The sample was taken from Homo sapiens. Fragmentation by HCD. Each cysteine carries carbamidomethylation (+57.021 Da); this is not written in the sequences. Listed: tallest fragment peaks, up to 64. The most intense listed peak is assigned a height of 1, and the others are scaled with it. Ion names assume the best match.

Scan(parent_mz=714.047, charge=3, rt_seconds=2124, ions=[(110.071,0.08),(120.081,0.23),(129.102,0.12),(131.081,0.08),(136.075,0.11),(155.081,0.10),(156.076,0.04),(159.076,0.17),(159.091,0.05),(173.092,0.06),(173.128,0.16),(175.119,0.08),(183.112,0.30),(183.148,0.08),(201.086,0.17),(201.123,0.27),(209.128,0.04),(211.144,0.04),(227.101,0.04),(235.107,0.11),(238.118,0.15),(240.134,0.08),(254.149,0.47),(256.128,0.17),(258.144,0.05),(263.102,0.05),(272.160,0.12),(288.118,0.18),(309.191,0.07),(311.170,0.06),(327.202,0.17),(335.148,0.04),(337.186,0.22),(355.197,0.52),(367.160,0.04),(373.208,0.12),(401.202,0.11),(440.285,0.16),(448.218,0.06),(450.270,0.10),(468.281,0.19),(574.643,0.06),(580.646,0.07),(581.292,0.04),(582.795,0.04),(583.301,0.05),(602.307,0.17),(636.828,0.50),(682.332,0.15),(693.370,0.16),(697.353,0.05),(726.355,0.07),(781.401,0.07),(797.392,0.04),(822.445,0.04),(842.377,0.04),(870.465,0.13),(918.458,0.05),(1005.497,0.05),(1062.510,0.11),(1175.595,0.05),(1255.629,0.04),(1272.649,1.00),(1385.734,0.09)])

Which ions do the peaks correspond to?
  175.12 y1
  335.15 y2
  682.33 y5
  781.40 y6
  918.46 y7
  1005.50 y8
  1062.51 y9
  1175.60 y10
  1272.65 y11
  636.83 y11(2+)
  1385.73 y12
  693.37 y12(2+)
  870.47 y16(2+)
  201.12 b2
  272.16 b3
  401.20 b4
  1255.63 y11-17
  183.11 b2-18
  254.15 b3-18
  173.13 a2
  373.21 a4
  131.08 SA-28 internal
  155.08 PG internal
  159.08 SA internal
  173.09 AE-28 internal
  183.15 IP-28 internal
  201.09 AE internal
  211.14 IP internal
  227.10 EP internal
  238.12 PGT-18 internal
  240.13 GTV-18 internal
  256.13 PGT internal
  258.14 GTV internal
  288.12 SAE internal
  355.20 PGTV internal
  468.28 PGTVI internal
  110.07 Imm-H
  120.08 Imm-F

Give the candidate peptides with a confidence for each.
1. ISAEPGTVIPLGSHVTFVCR: 99%

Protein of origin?
Leukocyte-associated immunoglobulin-like receptor 1 (LAIR1, Q6GTX8), residues 31 to 50.

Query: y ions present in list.
y1, y2, y5, y6, y7, y8, y9, y10, y11, y12 and y16.

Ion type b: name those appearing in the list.
b2, b3 and b4.

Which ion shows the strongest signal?
The peak at m/z 1272.649 is y11: the last 11 residues (PLGSHVTFVCR), charge 1+.